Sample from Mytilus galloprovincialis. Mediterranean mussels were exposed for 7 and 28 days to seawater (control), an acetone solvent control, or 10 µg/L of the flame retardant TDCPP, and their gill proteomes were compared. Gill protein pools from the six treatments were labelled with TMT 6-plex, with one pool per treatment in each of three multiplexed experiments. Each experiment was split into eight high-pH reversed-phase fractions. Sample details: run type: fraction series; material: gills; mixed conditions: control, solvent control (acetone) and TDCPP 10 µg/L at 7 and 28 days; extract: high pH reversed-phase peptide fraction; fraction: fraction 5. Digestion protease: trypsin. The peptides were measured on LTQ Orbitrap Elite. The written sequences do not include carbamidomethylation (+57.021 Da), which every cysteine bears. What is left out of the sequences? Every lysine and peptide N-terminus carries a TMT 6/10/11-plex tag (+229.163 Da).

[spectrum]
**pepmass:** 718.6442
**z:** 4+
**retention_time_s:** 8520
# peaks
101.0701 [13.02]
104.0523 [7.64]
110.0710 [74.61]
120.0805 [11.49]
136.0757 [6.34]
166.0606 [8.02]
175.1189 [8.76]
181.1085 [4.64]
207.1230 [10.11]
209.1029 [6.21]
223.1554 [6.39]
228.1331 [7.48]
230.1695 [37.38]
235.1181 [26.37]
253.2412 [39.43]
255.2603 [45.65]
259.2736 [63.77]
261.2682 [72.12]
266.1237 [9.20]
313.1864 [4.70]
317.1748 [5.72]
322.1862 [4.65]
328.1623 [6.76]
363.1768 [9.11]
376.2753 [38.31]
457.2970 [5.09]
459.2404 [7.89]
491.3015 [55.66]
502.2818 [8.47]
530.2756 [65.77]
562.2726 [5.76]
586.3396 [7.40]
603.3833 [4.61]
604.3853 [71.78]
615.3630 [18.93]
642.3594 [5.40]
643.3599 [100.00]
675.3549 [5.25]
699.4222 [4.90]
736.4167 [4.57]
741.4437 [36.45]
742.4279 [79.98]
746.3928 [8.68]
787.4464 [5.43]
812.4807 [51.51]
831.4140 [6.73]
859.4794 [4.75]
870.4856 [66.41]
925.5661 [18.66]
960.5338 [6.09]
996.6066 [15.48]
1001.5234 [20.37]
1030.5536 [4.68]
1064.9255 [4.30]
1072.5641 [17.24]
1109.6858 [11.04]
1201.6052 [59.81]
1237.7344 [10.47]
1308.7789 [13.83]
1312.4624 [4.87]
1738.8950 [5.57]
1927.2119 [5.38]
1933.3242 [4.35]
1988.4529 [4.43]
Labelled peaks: immonium Q 101.0701; immonium M 104.0523; immonium H 110.0710; internal AH-CO 181.1085; internal PH-CO 207.1230; internal AH 209.1029; internal VQ 228.1331; tag ion 230.1695; internal PH 235.1181; internal HQ 266.1237; internal AQL 313.1864; internal IAH 322.1862; internal QAQ 328.1623; internal PHQ 363.1768; y1+ 376.2753; b2+ 459.2404; y2+ 491.3015; a3+ 502.2818; b3+ 530.2756; internal PHQAQ 562.2726; y3+ 604.3853; a4+ 615.3630; b4+ 643.3599; internal PHQAQL 675.3549; y4+ 741.4437; b5+ 742.4279; y12++ 787.4464; y5+ 812.4807; b6+ 870.4856; y6+ 925.5661; y7+ 996.6066; b7+ 1001.5234; b8+ 1072.5641; y8+ 1109.6858; b9+ 1201.6052; y9+ 1237.7344; y10+ 1308.7789
Peptide: DNALVQMAEPHQAQLAIAHLDK (prob. 99%)
Calculated mass: 2870.5478 Da
Precursor error: -0.1 ppm
Explained intensity: 74%
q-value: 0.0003